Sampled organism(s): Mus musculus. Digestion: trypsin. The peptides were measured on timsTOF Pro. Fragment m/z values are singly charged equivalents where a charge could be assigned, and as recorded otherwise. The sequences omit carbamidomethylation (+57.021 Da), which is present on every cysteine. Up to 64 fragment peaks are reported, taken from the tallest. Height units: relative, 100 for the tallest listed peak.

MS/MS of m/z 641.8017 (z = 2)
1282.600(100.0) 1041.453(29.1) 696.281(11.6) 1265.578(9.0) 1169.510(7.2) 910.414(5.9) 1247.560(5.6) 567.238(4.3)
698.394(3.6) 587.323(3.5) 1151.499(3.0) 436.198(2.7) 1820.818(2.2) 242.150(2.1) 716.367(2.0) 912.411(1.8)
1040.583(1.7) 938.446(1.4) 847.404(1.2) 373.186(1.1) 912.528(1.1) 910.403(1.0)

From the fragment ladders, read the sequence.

The precursor ion (m/z 641.8017, charge 2+) has a neutral mass of 1281.589 Da.

Reading the y ions from the C-terminus, with water plus a proton (19.018) as the start:
y ion 436.198: +417.180 = a gap that this step does not resolve
y ion 567.238: +131.040 = M
y ion 696.281: +129.043 = E
y ion 910.414: +214.133 = a gap that may be L/I + T (this step gives no order)
y ion 1041.453: +131.039 = M
y ion 1169.510: +128.057 = Q
From the final y ion to the full peptide (MH+): 113.09 = L/I

b ions: N-terminus first, starting mass one proton (1.007):
b2 242.150: +241.143 = a gap that may be L/I + Q (this step gives no order)
b ion 587.323: +345.173 = a gap that this step does not resolve
b ion 716.367: +129.044 = E
b ion 847.404: +131.037 = M
Subtract the last b ion from the whole peptide (MH+, less water): 417.18 = a gap that this step does not resolve

Putting the steps together: LQM[214.133]EM[417.180]. This is not a full sequence. Each L may be isoleucine.

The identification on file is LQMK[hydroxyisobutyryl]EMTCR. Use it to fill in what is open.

The gap of 214.133 is K[hydroxyisobutyryl], calculated 214.132.
The gap of 417.180 is TC[Carbamidomethyl]R, calculated 417.179.
Peptide mass: 1281.588 Da (calculated).

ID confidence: 90%
Peak labels: b_2 242.150, y_3 436.198, y_4 567.238, b_4 587.323, y_5 696.281, b_5 716.367, b_6 847.404, y_6 910.414, y_7 1041.453, y_8-H2O 1151.499, y_8 1169.510, prec 1282.600